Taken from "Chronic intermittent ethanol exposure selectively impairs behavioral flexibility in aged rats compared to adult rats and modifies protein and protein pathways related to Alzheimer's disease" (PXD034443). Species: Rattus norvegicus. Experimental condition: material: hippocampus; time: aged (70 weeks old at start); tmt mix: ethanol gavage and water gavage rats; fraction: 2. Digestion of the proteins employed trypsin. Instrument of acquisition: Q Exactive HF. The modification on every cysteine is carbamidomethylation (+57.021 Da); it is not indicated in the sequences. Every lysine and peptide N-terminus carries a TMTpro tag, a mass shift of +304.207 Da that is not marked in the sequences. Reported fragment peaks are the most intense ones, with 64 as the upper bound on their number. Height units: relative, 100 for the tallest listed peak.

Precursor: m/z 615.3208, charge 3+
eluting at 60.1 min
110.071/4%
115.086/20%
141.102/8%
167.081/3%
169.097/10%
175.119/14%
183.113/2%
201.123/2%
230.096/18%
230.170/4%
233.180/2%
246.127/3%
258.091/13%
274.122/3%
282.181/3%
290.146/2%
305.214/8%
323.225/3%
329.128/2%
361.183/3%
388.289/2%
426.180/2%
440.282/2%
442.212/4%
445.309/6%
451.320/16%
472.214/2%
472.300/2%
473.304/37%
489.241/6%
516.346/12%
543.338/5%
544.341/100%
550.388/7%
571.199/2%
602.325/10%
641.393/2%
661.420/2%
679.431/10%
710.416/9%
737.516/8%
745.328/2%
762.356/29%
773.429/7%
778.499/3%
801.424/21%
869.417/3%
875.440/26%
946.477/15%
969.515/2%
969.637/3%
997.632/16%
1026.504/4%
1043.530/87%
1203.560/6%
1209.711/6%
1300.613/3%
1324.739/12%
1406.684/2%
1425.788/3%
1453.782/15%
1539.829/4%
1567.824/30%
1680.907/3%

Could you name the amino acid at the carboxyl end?
Arginine (R).

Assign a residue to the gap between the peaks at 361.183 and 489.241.
Gap 128.058: glutamine (Q), residue mass 128.059.

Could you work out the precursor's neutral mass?
The calculation (m/z − 1.00728) × 3 returns 1842.941 Da.

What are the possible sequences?
PAAPCPALCLQADR (confidence 0.99)

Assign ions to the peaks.
- 175.119: y1+
- 290.146: y2+
- 361.183: y3+
- 489.241: y4+
- 602.325: y5+
- 762.356: y6+
- 875.440: y7+
- 946.477: y8+
- 1043.530: y9+
- 1203.560: y10+
- 1300.613: y11+
- 473.304: b2+
- 544.341: b3+
- 641.393: b4+
- 801.424: b5+
- 969.515: b7+
- 472.214: y4-NH3+
- 745.328: y6-NH3+
- 1026.504: y9-NH3+
- 445.309: a2+
- 516.346: a3+
- 773.429: a5+
- 141.102: internal-AP-CO
- 169.097: internal-AP
- 230.096: internal-PC-CO
- 246.127: internal-LC-CO
- 258.091: internal-PC
- 274.122: internal-LC
- 282.181: internal-PAL
- 329.128: internal-APC
- 426.180: internal-APCP
- 442.212: internal-CPAL
- 305.214: cleaved tag

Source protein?
Proline-rich protein 7 (Prr7, P0C6T3), residues 217 to 230.

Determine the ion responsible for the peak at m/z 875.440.
The peak at m/z 875.440 is the ion y7+, which here means the last 7 residues (LCLQADR), charge 1+.

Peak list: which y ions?
y1, y2, y3, y4, y5, y6, y7, y8, y9, y10 and y11.